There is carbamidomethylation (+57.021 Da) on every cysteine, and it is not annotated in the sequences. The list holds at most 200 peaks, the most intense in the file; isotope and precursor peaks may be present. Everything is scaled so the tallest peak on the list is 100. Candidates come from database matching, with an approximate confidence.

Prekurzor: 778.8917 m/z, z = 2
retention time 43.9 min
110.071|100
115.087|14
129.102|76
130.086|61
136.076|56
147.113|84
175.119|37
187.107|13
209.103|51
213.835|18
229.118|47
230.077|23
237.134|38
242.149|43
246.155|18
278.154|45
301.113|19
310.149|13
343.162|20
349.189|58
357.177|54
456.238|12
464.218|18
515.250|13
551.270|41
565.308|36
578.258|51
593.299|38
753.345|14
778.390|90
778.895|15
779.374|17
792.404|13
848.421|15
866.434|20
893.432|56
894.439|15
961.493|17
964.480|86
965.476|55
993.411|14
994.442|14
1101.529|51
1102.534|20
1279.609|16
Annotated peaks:
ion	m/z
y1	147.11
y2	278.15
y3	349.19
y4	464.22
y5	578.26
y7	792.40
y8	893.43
y9	964.48
y10	1101.53
y10++	551.27
b3	242.15
b4	357.18
b5	456.24
b6	593.30
b9	866.43
b13	1279.61
y1-H2O	129.10
y1-NH3	130.09
b9-H2O	848.42
b10-H2O	961.49
a6	565.31
HA internal	209.10
LD internal	229.12
ND internal	230.08
VH internal	237.13
NDA internal	301.11
HAT internal	310.15
IND internal	343.16
imm. H	110.07
y8 isotope	894.44
y9 isotope	965.48
y10 isotope	1102.53
Peptide call: GALDVHATTINDAMK (almost certain, 99%)
Molecular formula: C65H109N19O23S; Monoisotopic mass: 1555.7664 Da; Precursor error: +1.5 ppm; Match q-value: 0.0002; Protein: Allosteric NADP-dependent malic enzyme (SAMN04488557_3471, A0A1I7NTR5); Precursor neutral mass: 1555.769 Da; Residues the ladder does not order: G1-L3

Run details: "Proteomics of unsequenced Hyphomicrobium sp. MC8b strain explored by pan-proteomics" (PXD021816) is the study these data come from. Sample organism: Hyphomicrobium sp. MC8b. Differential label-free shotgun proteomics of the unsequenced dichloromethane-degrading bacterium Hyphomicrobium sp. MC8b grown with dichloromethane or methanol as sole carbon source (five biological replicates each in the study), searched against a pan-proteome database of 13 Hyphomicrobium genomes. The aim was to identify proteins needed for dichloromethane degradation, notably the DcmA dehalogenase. Experimental condition: strain: MC8b; material: cells; medium: mineral minimal medium; time: exponential phase; genome: PRJEB40967. The digesting enzyme was trypsin. The experiment used Q Exactive HF as its mass spectrometer.